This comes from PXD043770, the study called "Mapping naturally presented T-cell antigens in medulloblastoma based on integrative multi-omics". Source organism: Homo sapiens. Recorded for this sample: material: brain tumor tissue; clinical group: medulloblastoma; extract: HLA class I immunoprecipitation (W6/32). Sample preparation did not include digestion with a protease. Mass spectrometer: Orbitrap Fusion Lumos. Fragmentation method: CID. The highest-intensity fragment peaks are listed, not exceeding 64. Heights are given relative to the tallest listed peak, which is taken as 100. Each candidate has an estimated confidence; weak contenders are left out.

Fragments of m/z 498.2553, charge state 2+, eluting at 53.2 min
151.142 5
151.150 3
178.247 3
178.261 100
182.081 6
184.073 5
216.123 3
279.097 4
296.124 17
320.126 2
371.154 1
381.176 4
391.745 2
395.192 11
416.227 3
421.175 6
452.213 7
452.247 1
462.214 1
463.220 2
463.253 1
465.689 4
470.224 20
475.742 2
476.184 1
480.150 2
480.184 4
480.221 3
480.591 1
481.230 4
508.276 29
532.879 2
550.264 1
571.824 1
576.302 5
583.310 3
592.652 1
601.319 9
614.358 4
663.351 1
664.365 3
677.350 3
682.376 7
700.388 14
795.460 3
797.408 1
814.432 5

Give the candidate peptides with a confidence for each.
ETASVLVNY
P(correct): 99%

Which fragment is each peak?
{"y1+": 182.081, "y2-NH3+": 279.097, "y2+": 296.124, "b4-H2O+": 371.154, "y3+": 395.192, "b5-H2O+": 470.224, "y4+": 508.276, "b6-H2O+": 583.310, "b6+": 601.319, "y6-NH3+": 677.350, "b7-H2O+": 682.376, "b7+": 700.388, "b8-NH3+": 797.408, "b8+": 814.432}

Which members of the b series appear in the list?
b6, b7 and b8.

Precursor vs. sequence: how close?
Calculated m/z: 498.2558; error: -1.1 ppm.